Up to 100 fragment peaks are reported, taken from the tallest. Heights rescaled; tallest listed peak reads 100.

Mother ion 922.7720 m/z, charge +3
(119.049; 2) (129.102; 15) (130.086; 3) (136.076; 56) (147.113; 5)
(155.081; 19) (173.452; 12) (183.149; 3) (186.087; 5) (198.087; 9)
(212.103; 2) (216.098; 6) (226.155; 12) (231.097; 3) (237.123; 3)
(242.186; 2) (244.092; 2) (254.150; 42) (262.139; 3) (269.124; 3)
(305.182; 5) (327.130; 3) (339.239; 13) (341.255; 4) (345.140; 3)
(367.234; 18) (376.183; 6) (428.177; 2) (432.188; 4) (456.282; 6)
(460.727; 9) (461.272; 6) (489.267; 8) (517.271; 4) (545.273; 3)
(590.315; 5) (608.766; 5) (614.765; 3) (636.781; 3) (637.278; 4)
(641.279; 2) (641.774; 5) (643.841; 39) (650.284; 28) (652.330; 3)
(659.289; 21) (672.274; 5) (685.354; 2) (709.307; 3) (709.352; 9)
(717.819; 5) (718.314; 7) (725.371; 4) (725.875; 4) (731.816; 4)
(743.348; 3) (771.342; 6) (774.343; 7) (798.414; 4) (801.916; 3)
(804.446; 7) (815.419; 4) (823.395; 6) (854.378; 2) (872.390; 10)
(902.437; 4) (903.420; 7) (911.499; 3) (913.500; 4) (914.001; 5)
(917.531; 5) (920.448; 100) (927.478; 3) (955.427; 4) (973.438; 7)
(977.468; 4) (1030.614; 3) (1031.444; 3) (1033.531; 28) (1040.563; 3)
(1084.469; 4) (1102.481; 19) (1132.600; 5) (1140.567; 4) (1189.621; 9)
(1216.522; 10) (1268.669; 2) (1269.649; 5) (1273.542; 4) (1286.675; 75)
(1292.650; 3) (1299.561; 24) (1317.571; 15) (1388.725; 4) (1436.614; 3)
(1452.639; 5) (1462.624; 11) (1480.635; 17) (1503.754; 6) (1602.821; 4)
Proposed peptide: ANYEH[Carbamidomethyl]VTTENTYPGVLPNGYLNDK, probability 70%
Precursor neutral mass: 2765.294 Da
Matched peaks:
129.102 y1-H2O
130.086 y1-NH3
136.076 imm. Y
147.113 y1
155.081 internal PG
186.087 b2
198.087 internal NT-H2O
212.103 internal PN
216.098 internal NT
231.097 internal TE
244.092 internal EN
254.150 internal PGV
262.139 y2
269.124 internal PNG
327.130 internal TEN-H2O
345.140 internal TEN
367.234 internal PGVL
376.183 y3
432.188 internal PNGY
460.727 y8^2
489.267 y4
517.271 y9^2
545.273 internal PNGYL
608.766 b10^2
643.841 y12^2
650.284 b11-H2O^2
652.330 y5
659.289 b11^2
672.274 b5
709.352 y6
725.371 y13^2
725.875 y13^2 isotope
731.816 b12-H2O^2
743.348 a6
771.342 b6
823.395 y7
854.378 b7-H2O
872.390 b7
902.437 y8-H2O
903.420 y8-NH3
920.448 y8
955.427 b8-H2O
973.438 b8
1033.531 y9
1084.469 b9-H2O
1102.481 b9
1132.600 y10
1189.621 y11
1216.522 b10
1268.669 y12-H2O
1269.649 y12-NH3
1286.675 y12
1299.561 b11-H2O
1317.571 b11
1452.639 a12
1462.624 b12-H2O
1480.635 b12

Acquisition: The study covers Sulfurospirillum multivorans and Sulfurospirillum cavolei NBRC 109482. Sample conditions: material: cells; extract: crude extract, short SDS gel cleanup. Digestion was done with trypsin. Measured on Orbitrap Fusion (HCD).